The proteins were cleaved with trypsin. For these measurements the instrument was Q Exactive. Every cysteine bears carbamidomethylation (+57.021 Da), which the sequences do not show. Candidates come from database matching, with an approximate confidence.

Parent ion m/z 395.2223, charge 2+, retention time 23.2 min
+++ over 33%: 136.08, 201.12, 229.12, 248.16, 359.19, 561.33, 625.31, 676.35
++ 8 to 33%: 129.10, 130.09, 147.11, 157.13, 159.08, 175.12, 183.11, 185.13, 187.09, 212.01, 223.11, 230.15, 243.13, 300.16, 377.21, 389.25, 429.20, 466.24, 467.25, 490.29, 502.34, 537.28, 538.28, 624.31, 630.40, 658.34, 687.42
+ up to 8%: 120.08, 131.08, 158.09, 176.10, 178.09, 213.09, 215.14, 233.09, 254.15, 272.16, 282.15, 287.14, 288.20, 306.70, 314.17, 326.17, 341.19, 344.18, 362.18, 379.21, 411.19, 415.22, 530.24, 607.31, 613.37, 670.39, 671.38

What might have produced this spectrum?
LDALETK
Reliability: near certain

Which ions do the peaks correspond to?
130.09: y1-NH3+
147.11: y1+
157.13: AL-CO internal
185.13: AL internal
201.12: a2+
215.14: LE-CO internal
229.12: b2+
243.13: LE internal
248.16: y2+
272.16: a3+
282.15: b3-H2O+
300.16: b3+
314.17: ALE internal
326.17: LET-H2O internal
344.18: LET internal
359.19: y3-H2O+
377.21: y3+
415.22: ALET internal
429.20: DALE internal
490.29: y4+
561.33: y5+
658.34: y6-H2O+
676.35: y6+